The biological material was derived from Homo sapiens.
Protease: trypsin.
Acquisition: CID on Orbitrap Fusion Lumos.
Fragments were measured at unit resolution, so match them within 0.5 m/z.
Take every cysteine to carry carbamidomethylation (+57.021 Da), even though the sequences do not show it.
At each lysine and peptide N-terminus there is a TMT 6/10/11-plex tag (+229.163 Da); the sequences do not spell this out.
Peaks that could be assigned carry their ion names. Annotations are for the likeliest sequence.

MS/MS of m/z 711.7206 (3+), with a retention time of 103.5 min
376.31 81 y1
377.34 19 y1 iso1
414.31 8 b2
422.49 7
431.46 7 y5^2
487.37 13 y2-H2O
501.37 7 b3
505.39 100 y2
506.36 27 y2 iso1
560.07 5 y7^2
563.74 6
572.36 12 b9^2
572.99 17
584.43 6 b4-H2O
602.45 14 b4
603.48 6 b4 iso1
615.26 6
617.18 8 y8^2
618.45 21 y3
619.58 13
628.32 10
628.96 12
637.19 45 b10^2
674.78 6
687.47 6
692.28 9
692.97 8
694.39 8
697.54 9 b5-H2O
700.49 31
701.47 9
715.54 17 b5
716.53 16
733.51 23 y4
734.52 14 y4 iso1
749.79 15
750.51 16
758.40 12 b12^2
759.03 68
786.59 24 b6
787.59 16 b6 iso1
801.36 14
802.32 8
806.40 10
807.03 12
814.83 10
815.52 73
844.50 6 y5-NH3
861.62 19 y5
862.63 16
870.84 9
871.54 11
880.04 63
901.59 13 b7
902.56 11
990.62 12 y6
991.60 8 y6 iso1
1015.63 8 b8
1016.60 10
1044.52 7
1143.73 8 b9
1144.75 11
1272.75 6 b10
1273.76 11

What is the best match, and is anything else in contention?
LASTIADNQEQDLEK
Confidence in the match: firm, 99%